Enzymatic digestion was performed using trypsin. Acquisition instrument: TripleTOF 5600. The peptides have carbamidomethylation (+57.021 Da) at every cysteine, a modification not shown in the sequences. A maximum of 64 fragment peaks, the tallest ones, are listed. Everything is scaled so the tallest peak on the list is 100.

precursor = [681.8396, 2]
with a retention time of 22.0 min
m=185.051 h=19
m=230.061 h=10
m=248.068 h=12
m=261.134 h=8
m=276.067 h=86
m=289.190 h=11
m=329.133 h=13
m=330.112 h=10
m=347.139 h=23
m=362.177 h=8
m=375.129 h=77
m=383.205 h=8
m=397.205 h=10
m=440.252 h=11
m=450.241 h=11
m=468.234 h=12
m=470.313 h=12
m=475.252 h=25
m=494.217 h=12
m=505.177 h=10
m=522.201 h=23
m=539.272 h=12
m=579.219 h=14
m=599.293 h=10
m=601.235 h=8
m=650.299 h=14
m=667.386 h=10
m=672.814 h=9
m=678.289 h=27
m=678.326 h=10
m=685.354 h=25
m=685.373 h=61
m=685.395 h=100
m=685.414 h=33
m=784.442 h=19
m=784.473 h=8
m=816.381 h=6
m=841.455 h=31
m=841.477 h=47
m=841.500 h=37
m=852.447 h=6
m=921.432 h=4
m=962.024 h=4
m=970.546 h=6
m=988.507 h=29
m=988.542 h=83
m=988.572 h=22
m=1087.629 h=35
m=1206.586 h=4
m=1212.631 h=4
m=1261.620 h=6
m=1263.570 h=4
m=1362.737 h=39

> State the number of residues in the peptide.
Number of residues: 13.

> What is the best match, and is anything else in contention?
CDVFGVPLGEAAK
Confidence in the match: confident, 99%
Other possibilities: none in contention

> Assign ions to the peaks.
y3 (289.190); y5 (475.252); y7 (685.395); y8 (784.442); y9 (841.477); y10 (988.542); y11 (1087.629); b2 (276.067); b3 (375.129); b4 (522.201); b5 (579.219); b6 (678.289); y7-H2O (667.386); y10-H2O (970.546); a2 (248.068); a3 (347.139); a6 (650.299); int(PLGE) (397.205)

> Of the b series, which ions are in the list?
b2, b3, b4, b5 and b6.

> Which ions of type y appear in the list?
y3, y5, y7, y8, y9, y10 and y11.

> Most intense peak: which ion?
The m/z 685.395 peak is y7, meaning the last 7 residues (PLGEAAK), charge 1+.